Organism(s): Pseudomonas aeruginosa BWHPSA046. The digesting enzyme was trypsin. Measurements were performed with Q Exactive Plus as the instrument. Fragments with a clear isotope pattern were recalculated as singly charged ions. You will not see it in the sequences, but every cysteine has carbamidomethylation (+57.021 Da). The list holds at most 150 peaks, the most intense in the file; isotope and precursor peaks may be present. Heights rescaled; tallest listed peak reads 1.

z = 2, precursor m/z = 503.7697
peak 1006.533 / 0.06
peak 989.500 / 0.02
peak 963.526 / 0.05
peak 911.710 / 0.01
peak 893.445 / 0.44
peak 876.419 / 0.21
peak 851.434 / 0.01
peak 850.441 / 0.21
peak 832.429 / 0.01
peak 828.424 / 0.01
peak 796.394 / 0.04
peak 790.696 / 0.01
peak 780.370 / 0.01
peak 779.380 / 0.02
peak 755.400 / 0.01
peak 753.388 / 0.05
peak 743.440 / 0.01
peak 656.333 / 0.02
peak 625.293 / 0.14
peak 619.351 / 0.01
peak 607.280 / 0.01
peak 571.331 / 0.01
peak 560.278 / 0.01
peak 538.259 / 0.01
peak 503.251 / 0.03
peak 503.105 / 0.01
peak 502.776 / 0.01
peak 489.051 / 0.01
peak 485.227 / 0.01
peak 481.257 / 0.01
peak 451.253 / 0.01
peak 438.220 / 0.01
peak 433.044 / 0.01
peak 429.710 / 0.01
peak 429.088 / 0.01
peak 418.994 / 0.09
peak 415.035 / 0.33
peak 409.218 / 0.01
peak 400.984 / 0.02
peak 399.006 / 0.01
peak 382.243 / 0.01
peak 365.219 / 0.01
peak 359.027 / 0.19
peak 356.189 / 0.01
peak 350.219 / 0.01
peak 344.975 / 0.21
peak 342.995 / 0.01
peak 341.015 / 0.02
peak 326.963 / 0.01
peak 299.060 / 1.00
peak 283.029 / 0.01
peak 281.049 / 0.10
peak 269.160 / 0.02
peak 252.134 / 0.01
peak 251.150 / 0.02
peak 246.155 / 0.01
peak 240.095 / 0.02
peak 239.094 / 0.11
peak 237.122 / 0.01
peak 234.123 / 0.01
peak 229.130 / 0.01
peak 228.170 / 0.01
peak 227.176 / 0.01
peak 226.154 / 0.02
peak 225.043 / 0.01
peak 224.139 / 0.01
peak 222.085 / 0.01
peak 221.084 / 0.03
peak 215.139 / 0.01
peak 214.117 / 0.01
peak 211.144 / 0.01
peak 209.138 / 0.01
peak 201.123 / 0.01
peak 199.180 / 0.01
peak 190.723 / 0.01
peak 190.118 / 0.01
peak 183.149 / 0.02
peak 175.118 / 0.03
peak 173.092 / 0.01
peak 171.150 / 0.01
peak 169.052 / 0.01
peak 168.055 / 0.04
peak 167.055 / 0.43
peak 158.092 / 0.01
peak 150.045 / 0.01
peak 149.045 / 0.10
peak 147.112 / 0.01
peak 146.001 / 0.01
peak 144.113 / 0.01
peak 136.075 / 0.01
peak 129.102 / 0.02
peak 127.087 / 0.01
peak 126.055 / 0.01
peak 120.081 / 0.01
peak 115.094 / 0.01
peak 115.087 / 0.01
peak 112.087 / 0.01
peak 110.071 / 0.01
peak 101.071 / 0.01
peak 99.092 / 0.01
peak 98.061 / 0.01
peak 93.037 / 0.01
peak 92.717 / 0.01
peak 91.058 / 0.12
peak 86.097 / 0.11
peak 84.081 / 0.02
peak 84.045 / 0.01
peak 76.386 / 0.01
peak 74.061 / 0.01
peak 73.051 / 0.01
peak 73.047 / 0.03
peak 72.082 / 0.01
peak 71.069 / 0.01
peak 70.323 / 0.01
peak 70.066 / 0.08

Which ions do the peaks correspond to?
y1 +R	175.118
y2 +A	246.155
y3 +Y	409.218
y4 +E	538.259
y5 +S	625.293
y6 +K[Carbamyl]	796.394
y7 +P	893.445
b2 +IP	211.144
b3 +K[Carbamyl]	382.243
y1-NH3	158.092
y2-NH3	229.130
y5-H2O	607.280
y7-NH3	876.419
y7-H2O++	438.220
b3-NH3	365.219
a2	183.149
precursor	1006.533
PK[Carbamyl]S internal	356.189
imm P	70.066
imm E-H2O	84.045
imm L/I	86.097
imm R-NH3	112.087
imm Y	136.075
imm P M+1	71.069

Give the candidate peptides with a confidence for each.
IPK[Carbamyl]SEYAR (prob. 90%)